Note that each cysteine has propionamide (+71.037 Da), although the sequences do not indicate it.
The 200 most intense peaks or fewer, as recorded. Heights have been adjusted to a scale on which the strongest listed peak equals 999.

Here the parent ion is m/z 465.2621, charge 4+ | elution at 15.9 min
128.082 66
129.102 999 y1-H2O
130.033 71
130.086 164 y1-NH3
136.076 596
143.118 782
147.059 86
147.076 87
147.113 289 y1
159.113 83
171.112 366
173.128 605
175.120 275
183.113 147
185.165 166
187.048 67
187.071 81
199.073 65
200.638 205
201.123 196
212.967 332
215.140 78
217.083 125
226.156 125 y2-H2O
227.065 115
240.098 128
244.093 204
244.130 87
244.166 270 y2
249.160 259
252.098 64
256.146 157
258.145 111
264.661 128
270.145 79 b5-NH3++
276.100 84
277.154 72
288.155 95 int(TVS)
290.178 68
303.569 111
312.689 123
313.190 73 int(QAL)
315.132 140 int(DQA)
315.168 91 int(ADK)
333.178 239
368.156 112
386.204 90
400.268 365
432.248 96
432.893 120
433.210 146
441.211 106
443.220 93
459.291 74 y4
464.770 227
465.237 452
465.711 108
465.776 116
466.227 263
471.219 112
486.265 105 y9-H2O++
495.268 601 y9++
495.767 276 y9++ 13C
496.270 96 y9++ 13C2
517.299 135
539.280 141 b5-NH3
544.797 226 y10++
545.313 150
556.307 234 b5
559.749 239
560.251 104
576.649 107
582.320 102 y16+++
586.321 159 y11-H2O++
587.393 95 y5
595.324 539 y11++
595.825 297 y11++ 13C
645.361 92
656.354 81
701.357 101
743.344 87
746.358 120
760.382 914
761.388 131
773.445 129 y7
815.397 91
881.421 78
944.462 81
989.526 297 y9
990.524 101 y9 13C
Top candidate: IKDQALTVSEADKSKPK
Match confidence: near certain, 99%
Molecular formula: C80H140N22O28 | Mass error: -0.8 ppm | Explained intensity: 34% | Bonds covered: 10 of 16 | Measured neutral mass: 1857.019 Da | Residues whose order the peaks leave open: K2-A5, S9-E10, A11-D12, S14-K15

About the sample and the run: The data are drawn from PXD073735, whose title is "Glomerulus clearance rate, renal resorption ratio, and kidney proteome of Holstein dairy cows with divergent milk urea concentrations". This one is from Bos taurus. Sample details: strain: German Holstein; material: kidney cortex and medulla; medium: total mixed ration, 15% crude protein. enzyme=trypsin. Data were collected on Q Exactive HF.